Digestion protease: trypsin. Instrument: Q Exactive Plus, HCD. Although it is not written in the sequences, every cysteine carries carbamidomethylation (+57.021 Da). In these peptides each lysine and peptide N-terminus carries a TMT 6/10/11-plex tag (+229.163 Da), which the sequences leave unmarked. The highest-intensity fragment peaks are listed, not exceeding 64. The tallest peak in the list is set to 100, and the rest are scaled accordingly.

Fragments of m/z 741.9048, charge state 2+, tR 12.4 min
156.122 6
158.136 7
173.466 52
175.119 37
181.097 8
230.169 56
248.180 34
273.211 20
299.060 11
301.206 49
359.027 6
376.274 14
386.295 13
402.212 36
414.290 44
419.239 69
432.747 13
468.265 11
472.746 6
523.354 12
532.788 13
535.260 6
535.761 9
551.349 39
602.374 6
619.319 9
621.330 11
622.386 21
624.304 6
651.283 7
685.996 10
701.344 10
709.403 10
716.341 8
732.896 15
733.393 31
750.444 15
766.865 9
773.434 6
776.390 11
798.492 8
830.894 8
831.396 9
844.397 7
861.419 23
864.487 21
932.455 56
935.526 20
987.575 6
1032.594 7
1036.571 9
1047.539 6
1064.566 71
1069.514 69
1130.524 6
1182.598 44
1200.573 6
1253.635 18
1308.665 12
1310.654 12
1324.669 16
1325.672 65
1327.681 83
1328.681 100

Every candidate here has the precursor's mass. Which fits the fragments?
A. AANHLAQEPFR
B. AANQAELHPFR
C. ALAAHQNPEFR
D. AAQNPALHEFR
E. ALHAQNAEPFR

ALHAQNAEPFR, listed as E. Matched fragment ions of the b and y series: 9 for A, 7 for B, 10 for C, 5 for D and 19 for E.

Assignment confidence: secure
Annotated peaks: 175.119 is y1 | 419.239 is y3 | 619.319 is y5 | 861.419 is y7 | 932.455 is y8 | 1069.514 is y9 | 535.260 is y9^2 | 1182.598 is y10 | 301.206 is b1 | 414.290 is b2 | 551.349 is b3 | 622.386 is b4 | 750.444 is b5 | 864.487 is b6 | 432.747 is b6^2 | 935.526 is b7 | 468.265 is b7^2 | 1064.566 is b8 | 532.788 is b8^2 | 402.212 is y3-NH3 | 716.341 is y6-NH3 | 844.397 is y7-NH3 | 1047.539 is b8-NH3 | 273.211 is a1 | 386.295 is a2 | 523.354 is a3 | 1036.571 is a8 | 732.896 is prec-H2O^2 | 733.393 is prec-NH3^2 | 230.169 is tag ion